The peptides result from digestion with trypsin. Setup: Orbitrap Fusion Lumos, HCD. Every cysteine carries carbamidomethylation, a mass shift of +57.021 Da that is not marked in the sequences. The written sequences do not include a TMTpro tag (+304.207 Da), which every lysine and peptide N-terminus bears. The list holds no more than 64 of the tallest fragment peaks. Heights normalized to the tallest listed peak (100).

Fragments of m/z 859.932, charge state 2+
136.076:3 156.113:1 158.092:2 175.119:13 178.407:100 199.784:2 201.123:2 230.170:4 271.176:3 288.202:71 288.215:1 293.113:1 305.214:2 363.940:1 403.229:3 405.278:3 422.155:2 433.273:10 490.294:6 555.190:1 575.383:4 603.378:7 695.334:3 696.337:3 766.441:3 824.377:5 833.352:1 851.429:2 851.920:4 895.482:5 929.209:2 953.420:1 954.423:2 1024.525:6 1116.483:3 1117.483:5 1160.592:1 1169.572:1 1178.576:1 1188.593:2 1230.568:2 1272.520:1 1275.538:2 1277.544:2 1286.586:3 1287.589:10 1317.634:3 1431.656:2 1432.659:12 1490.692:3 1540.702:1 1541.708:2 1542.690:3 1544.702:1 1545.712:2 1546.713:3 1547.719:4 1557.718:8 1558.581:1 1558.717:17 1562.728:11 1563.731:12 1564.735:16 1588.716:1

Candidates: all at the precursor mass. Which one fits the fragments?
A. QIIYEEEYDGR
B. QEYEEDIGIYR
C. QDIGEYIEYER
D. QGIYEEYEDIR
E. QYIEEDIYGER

D - QGIYEEYEDIR.

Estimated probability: 99%
What each peak is: {"175.12": "y1", "288.20": "y2", "403.23": "y3", "695.33": "y5", "824.38": "y6", "953.42": "y7", "1116.48": "y8", "1286.59": "y10", "433.27": "b1", "490.29": "b2", "603.38": "b3", "766.44": "b4", "895.48": "b5", "1024.53": "b6", "1431.66": "b9", "158.09": "y1-NH3", "271.18": "y2-NH3", "1169.57": "b7-H2O", "405.28": "a1", "575.38": "a3", "422.16": "internal YEE", "136.08": "Imm-Y", "305.21": "whole tag"}